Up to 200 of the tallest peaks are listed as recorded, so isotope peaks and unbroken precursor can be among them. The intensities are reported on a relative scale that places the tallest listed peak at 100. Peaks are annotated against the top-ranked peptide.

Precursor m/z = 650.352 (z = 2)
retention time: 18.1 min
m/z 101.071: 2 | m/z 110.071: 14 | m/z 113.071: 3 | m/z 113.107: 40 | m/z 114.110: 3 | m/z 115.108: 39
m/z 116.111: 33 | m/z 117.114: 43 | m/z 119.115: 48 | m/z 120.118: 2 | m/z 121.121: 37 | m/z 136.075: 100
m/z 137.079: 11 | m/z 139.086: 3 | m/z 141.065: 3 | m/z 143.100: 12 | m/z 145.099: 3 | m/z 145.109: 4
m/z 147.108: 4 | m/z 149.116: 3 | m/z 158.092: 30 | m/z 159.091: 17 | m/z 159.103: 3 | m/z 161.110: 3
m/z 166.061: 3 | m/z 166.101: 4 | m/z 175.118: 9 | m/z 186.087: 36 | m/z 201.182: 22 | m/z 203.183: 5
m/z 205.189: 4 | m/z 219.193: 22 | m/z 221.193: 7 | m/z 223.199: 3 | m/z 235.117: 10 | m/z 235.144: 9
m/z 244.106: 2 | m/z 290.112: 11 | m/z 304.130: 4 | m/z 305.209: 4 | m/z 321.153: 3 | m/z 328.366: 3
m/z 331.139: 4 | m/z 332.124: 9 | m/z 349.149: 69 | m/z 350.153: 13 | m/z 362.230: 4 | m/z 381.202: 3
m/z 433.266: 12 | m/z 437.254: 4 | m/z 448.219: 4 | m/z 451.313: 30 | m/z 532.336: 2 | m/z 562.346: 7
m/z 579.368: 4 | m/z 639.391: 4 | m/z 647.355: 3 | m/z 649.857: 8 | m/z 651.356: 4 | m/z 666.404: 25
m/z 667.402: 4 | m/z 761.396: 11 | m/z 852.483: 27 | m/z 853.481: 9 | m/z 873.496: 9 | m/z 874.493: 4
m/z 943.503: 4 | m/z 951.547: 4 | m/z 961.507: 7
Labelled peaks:
m/z 451.31: y(1)
m/z 579.37: y(2)
m/z 666.40: y(3)
m/z 852.48: y(4)
m/z 951.55: y(5)
m/z 186.09: b(2)
m/z 349.15: b(3)
m/z 448.22: b(4)
m/z 562.35: y(2)-NH3
m/z 331.14: b(3)-H2O
m/z 332.12: b(3)-NH3
m/z 158.09: a(2)
m/z 321.15: a(3)
m/z 101.07: imm. Q
m/z 136.08: imm. Y
m/z 159.09: imm. W
m/z 305.21: cleaved tag
m/z 113.11: reporter ion
m/z 114.11: reporter ion
m/z 115.11: reporter ion
m/z 116.11: reporter ion
m/z 117.11: reporter ion
m/z 119.12: reporter ion
m/z 120.12: reporter ion
m/z 121.12: reporter ion
m/z 137.08: imm. Y isotope
m/z 350.15: b(3) isotope
m/z 667.40: y(3) isotope
m/z 853.48: y(4) isotope
ID: NAYVWSQK[iTRAQ8plex]
Estimated probability: 99%
Not ruled out: none
Mods: an iTRAQ 8-plex tag on K8; Calculated monoisotopic mass: 1298.6926 Da; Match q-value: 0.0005; Observed mass: 1298.689 Da; Residues the ladder does not order: N1-A2

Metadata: Protease: trypsin. MS/MS acquired on Q Exactive.